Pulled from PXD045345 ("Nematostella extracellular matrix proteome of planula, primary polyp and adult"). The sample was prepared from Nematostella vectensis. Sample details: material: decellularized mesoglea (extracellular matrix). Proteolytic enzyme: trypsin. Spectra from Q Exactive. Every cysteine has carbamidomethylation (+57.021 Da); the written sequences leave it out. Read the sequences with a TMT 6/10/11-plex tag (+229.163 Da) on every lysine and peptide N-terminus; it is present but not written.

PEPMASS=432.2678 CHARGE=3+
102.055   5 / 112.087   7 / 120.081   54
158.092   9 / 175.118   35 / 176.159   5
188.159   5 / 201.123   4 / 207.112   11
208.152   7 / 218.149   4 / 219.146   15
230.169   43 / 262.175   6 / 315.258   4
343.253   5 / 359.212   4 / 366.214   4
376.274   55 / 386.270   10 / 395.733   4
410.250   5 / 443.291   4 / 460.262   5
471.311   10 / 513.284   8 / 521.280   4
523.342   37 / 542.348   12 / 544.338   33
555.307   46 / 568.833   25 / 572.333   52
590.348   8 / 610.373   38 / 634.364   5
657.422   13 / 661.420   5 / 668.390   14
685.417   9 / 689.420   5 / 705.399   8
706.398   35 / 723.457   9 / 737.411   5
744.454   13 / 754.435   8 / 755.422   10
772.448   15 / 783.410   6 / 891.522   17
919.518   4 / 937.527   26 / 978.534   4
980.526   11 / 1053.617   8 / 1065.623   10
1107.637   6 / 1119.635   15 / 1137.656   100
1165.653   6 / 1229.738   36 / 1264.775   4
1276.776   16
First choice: RGELSFK
Match confidence: 99%
Modifications: only the fixed ones
Calculated monoisotopic mass: 1293.7811 Da
Precursor error: +0.4 ppm
Bonds covered: 6 of 6
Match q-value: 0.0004
Measured neutral mass: 1293.782 Da
Peak annotations: y_1 = 376.274 | y_2 = 523.342 | y_2^2+ = 262.175 | y_3 = 610.373 | y_4 = 723.457 | b_1 = 386.270 | b_2 = 443.291 | b_3 = 572.333 | b_4 = 685.417 | b_5 = 772.448 | b_6 = 919.518 | b_6^2+ = 460.262 | b_3-17 = 555.307 | b_4-17 = 668.390 | b_5-18 = 754.435 | b_5-17 = 755.422 | a_3 = 544.338 | a_4 = 657.422 | a_5 = 744.454 | a_6 = 891.522 | int(LS) = 201.123 | Imm-E = 102.055 | Imm-R-17 = 112.087 | Imm-F = 120.081 | tag ion = 230.169